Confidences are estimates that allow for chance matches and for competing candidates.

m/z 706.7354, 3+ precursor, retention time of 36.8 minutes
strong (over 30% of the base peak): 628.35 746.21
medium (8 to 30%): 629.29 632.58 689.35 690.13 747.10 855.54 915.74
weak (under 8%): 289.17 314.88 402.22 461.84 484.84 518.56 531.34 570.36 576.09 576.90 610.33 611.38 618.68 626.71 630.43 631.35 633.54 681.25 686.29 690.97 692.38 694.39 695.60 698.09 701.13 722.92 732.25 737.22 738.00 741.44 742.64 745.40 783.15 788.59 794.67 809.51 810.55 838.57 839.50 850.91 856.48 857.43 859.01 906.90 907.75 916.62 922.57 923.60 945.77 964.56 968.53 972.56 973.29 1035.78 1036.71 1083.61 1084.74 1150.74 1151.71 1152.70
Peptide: RLDPDIVLLDINIPEINR
Reliability: confident
PTMs: none | Chemical formula: C94H160N26O29 | Theoretical neutral mass: 2117.1845 Da | Precursor mass error: -0.0 ppm | Protein: Stage 0 sporulation protein A homolog (B2M23_06120, A0AAC9W2L1) | Location: 46-63 | Neutral mass: 2117.184 Da
Fragment matches:
* 289.17 = y2
* 402.22 = y3
* 461.84 = b8 2+
* 518.56 = b9 2+
* 576.09 = b10 2+
* 610.33 = y5-H2O
* 611.38 = y5-H2O isotope
* 628.35 = y5
* 629.29 = y5 isotope
* 632.58 = b11 2+
* 689.35 = b12 2+
* 692.38 = b6-H2O
* 741.44 = y6
* 746.21 = b13 2+
* 809.51 = b7
* 810.55 = b7 isotope
* 855.54 = y7
* 856.48 = y7 isotope
* 915.74 = b16 2+
* 922.57 = b8
* 923.60 = b8 isotope
* 1150.74 = b10
* 1151.71 = b10 isotope

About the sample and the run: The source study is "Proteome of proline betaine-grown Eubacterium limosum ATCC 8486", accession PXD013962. Sample from Eubacterium limosum. Sample details: strain: ATCC 8486; material: cells; medium: defined medium with 50 mM proline betaine; treatment: growth substrate proline betaine. The digest was prepared with trypsin. MS/MS acquired on Orbitrap Fusion. Fragment m/z values are accurate only to about 0.5.